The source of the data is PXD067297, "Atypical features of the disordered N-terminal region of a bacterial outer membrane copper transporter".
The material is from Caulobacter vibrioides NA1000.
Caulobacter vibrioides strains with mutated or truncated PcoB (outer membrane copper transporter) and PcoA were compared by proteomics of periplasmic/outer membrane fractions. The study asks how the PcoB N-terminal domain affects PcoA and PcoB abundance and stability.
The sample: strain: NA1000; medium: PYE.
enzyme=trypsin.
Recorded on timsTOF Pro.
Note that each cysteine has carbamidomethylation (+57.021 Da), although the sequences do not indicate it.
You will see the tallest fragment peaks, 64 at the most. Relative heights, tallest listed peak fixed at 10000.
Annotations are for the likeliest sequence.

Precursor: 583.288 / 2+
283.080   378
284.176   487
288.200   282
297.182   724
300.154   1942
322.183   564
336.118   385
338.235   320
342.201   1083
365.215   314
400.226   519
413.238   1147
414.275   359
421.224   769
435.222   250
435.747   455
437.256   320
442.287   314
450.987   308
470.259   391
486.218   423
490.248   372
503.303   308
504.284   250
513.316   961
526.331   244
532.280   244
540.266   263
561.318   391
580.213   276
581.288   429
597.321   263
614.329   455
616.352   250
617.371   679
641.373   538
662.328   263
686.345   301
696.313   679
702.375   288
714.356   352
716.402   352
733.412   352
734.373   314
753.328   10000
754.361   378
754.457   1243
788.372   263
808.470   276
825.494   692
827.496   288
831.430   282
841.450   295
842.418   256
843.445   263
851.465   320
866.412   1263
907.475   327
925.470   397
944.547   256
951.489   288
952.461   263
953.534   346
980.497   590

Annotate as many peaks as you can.
581.29 y4, 696.31 y5 +D, 753.33 y6 +G, 866.41 y7 +I, 490.25 y8^2 +L, 300.15 b3 +ADL, 413.24 b4 +I, 470.26 b5 +G, 831.43 b8 +DFV, 714.36 b7-H2O

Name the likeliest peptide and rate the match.
  ADLIGDFVCR (confidence 0.99)
Probably co-isolated: DLLALQAPVAR (2+), giving 342.20 b3, 641.37 y6, 754.46 y7, 825.49 y8